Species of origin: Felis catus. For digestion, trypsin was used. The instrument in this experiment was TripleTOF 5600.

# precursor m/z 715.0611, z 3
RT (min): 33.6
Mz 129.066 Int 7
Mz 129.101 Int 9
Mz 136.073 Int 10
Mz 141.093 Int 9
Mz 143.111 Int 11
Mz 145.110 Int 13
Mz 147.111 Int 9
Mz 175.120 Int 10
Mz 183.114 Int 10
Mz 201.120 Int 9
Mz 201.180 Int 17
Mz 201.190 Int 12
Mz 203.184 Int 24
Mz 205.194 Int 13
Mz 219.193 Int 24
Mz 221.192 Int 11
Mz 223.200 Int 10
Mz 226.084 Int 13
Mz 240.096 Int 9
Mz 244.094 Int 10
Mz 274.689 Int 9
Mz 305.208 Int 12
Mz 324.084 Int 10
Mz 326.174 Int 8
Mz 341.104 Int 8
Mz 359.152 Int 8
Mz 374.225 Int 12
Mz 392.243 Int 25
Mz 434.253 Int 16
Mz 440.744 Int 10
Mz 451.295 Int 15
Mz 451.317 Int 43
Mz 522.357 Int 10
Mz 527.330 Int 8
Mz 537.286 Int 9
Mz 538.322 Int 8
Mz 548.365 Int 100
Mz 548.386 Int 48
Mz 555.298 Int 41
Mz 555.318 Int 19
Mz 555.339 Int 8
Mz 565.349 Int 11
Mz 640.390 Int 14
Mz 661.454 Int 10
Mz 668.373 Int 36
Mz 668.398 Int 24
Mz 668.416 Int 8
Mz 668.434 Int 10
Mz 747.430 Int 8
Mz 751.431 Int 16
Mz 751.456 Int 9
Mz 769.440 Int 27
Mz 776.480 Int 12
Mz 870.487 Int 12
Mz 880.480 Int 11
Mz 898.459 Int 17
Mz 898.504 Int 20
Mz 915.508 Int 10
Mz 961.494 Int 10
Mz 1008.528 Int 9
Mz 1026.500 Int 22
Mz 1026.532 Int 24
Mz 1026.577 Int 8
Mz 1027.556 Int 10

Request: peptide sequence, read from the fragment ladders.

The 3+ precursor ion, m/z 715.0611, has neutral mass 2142.161 Da.

y ions read from the C-terminal end; the starting point is water plus a proton (19.018):
y1 451.317: +432.299 = K(+304.21)
y2 548.365: +97.048 = P
y3 661.454: +113.089 = L/I
y4 776.480: +115.026 = D
From the last y ion up to MH+: 1366.69 = a gap that this step does not resolve

b series read N-terminus first; origin at a proton (1.007):
b1 392.243: +391.236 = S with the terminal +304.21
b2 555.298: +163.055 = Y
b3 668.398: +113.100 = L/I
b4 769.440: +101.042 = T
b6 1026.532: +257.092 = maybe C(+57.02) + P, or E + Q; order not shown

Joining the ladders at b 1026.532 and y 776.480: 341.16 = a gap that this step does not resolve

That gives [iTRAQ8plex]-SYLT{257.092}{341.16}DLPK[iTRAQ8plex]; these steps do not settle the rest. Mass does not tell L from I, so L stands for either.

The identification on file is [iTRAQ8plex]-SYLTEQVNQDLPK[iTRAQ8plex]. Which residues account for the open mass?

EQ weighs 257.101, for the gap of 257.092.
VNQ weighs 341.170, for the gap of 341.16.
Calculated mass 2142.178 Da; observed 2142.161 Da.

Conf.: 99%
Identified fragments: y2 at 548.365 | y1 at 451.317 | b2 at 555.298 | b4 at 769.440 | b1 at 392.243 | b3 at 668.398 | b6 at 1026.532 | b4-H2O at 751.431 | a3 at 640.390 | y4 at 776.480 | b5-H2O at 880.480 | y3 at 661.454 | y2++ at 274.689 | b6-H2O at 1008.528 | int TEQ at 359.152